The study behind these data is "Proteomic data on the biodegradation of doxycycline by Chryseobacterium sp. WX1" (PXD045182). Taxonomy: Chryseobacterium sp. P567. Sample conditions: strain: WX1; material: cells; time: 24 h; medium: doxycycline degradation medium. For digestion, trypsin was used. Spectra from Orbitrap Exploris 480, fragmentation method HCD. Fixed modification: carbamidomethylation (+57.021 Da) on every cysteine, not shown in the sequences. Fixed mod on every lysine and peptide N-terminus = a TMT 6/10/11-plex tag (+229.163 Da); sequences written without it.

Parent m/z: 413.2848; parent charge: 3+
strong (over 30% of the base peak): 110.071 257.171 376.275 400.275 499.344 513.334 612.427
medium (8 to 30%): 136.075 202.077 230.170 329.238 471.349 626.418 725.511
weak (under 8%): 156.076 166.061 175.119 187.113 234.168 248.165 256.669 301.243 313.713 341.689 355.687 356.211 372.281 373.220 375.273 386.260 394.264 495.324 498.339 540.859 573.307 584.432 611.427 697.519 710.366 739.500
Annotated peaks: [(110.071, "imm. H"), (230.170, "intact tag"), (257.171, "y(2) 2+"), (301.243, "a(1)"), (313.713, "y(3) 2+"), (329.238, "b(1)"), (372.281, "a(2)"), (376.275, "y(1)"), (400.275, "b(2)"), (471.349, "a(3)"), (495.324, "y(2)-H2O"), (499.344, "b(3)"), (513.334, "y(2)"), (584.432, "a(4)"), (612.427, "b(4)"), (626.418, "y(3)"), (697.519, "a(5)"), (725.511, "b(5)"), (739.500, "y(4)")]
Plausible peptides:
* VAVLIHK, 99%
Mods: only the fixed ones
Elemental formula: C53[13C]8H106N12[15N]2O12
Calculated monoisotopic mass: 1236.8324 Da
Intensity explained: 86%
Cleavages seen: 6 of 6
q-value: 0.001
Observed mass: 1236.833 Da
Order not fixed by the main ion series: none